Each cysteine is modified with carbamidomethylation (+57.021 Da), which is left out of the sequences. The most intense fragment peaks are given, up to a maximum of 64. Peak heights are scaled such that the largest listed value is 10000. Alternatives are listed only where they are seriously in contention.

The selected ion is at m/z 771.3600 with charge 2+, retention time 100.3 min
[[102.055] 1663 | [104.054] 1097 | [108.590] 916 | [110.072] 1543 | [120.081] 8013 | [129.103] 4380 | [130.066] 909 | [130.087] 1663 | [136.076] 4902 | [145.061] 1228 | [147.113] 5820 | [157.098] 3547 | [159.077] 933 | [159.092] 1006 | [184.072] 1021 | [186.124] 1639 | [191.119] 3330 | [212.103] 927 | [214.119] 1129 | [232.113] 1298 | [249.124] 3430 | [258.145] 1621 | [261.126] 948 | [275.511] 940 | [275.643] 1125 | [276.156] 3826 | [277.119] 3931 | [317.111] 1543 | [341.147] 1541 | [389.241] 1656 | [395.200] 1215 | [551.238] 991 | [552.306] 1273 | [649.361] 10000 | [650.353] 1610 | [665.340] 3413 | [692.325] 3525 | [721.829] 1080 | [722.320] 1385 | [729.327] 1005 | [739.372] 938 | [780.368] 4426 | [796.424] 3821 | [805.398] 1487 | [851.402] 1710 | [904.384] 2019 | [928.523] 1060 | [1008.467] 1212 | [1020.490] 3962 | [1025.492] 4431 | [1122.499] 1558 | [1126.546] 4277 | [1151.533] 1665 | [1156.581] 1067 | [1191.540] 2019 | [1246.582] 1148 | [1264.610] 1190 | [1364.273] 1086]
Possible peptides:
1. VGSGDTNN[Deamidated]FPYLEK (prob. 75%)
2. VGSGDTN[Deamidated]NFPYLEK (prob. 20%)
The peaks do not settle the modification site.
Measured neutral mass: 1540.705 Da
What each peak is (best match): 147.113 (y1+); 276.156 (y2+); 389.241 (y3+); 552.306 (y4+); 649.361 (y5+); 796.424 (y6+); 1025.492 (y8+); 1126.546 (y9+); 721.829 (y13++); 157.098 (b2+); 130.087 (y1-NH3+); 258.145 (y2-H2O+); 1008.467 (y8-NH3+); 129.103 (a2+); 145.061 (int(GS)); 261.126 (int(PY)); 317.111 (int(GSGD)); 102.055 (Imm-E); 120.081 (Imm-F); 136.076 (Imm-Y)

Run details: Material from Homo sapiens was analysed. Clinical breast cancer samples from patients without and with lymph node involvement were profiled by quantitative proteomics to compare primary tumors, lymph node metastases and healthy breast tissue. Each sample was spiked with a super-SILAC mix of breast cancer cell lines as an internal standard. A separate validation cohort and single-shot runs were also measured, along with runs of cell lines. Recorded for this sample: strain: HMEC; material: cell line. The digest was prepared with trypsin. Dissociation method: HCD.